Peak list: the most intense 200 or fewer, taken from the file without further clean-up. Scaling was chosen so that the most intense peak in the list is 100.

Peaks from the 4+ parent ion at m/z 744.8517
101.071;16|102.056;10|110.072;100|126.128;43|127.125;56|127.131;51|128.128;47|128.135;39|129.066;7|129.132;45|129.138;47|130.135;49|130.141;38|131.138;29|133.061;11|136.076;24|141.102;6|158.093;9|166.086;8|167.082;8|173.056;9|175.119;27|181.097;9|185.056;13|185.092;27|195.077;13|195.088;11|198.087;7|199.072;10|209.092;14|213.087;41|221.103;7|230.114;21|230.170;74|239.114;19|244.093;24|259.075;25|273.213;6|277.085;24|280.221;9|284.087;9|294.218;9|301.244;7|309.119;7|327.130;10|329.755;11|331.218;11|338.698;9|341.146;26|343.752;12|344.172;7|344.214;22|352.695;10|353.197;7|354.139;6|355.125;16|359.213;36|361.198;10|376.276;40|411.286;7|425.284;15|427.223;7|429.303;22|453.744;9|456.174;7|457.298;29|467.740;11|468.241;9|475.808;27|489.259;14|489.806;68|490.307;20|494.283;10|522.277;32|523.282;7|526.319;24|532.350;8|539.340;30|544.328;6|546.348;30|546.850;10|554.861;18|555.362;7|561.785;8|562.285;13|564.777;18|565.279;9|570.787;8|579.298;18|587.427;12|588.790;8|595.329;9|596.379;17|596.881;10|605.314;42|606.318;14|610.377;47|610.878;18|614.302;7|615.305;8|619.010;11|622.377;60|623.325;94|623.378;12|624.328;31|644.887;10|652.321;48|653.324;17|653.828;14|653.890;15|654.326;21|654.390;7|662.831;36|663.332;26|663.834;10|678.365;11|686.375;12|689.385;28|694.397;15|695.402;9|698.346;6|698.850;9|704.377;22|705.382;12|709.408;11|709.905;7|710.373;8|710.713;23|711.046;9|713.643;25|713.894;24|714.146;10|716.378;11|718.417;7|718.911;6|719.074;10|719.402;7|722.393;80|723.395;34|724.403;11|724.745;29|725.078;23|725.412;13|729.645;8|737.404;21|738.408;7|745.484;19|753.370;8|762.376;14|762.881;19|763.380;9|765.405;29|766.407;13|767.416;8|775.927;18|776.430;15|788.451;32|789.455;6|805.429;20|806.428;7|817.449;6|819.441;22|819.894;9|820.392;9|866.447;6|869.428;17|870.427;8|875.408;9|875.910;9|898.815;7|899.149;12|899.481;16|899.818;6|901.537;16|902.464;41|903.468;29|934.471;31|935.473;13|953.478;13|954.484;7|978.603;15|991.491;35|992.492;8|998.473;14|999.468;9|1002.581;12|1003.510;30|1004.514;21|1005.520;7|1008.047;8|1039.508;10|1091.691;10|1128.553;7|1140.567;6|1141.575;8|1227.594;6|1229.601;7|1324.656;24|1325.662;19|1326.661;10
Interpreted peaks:
175.119 → y1
361.198 → y2
489.259 → y3
652.321 → y4
765.405 → y5
902.464 → y6
1003.510 → y7
1140.567 → y8
570.787 → y8²⁺
1227.594 → y9
614.302 → y9²⁺
1324.656 → y10
662.831 → y10²⁺
698.346 → y11²⁺
762.376 → y13²⁺
819.894 → y14²⁺
359.213 → b1
522.277 → b2
623.325 → b3
722.393 → b4
869.428 → b5
998.473 → b6
158.093 → y1-NH3
344.172 → y2-NH3
561.785 → y8-H2O²⁺
753.370 → y13-H2O²⁺
875.408 → y15-NH3²⁺
605.314 → b3-H2O
704.377 → b4-H2O
805.429 → b5-CH4SO
934.471 → b6-CH4SO
331.218 → a1
494.283 → a2
595.329 → a3
694.397 → a4
244.093 → internal-DGA
341.146 → internal-PDQ
456.174 → internal-PDQD
101.071 → imm. Q
102.056 → imm. E
110.072 → imm. H
136.076 → imm. Y
230.170 → tag ion
126.128 → tag reporter
127.125 → tag reporter
127.131 → tag reporter
128.128 → tag reporter
128.135 → tag reporter
129.132 → tag reporter
129.138 → tag reporter
130.135 → tag reporter
130.141 → tag reporter
131.138 → tag reporter
523.282 → b2 iso1
606.318 → b3-H2O iso1
624.328 → b3 iso1
653.324 → y4 iso1
663.332 → y10²⁺ iso1
663.834 → y10²⁺ iso2
695.402 → a4 iso1
698.850 → y11²⁺ iso1
705.382 → b4-H2O iso1
723.395 → b4 iso1
724.403 → b4 iso2
762.881 → y13²⁺ iso1
763.380 → y13²⁺ iso2
766.407 → y5 iso1
767.416 → y5 iso2
806.428 → b5-CH4SO iso1
820.392 → y14²⁺ iso1
870.427 → b5 iso1
875.910 → y15-NH3²⁺ iso1
903.468 → y6 iso1
935.473 → b6-CH4SO iso1
999.468 → b6 iso1
1004.514 → y7 iso1
1005.520 → y7 iso2
1141.575 → y8 iso1
1325.662 → y10 iso1
1326.661 → y10 iso2
Potential peptides:
#1 [TMT6plex]-EYTVM[Oxidation]EPDQDGAAPSHTHIYQWR: almost certain, 99%
Mods: a TMT 6/10/11-plex tag on the N-terminus and oxidation on M5
Elemental formula: C128[13C]4H191N34[15N]O42S
Precursor error: +2.2 ppm
Share of listed intensity explained: 51%
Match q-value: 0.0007
Organism: Mus musculus
Neutral mass: 2975.378 Da
Stretches of unproven order: P7-Q9, G11-A12

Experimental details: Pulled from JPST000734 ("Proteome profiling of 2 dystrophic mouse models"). Organism(s): Mus musculus. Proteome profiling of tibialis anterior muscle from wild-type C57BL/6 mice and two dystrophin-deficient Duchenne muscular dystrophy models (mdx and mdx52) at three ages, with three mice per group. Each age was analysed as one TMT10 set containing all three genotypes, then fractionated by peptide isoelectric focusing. Experimental condition: strain: C57BL/6 background; material: tibialis anterior muscle; health: mixed: healthy and Duchenne muscular dystrophy models; time: 16 weeks of age; multiplexed genotypes: wild type, mdx, mdx52 (3 mice each); fraction: IEF fraction 62. Protease: trypsin. Fragmentation by HCD; spectra measured on Q Exactive.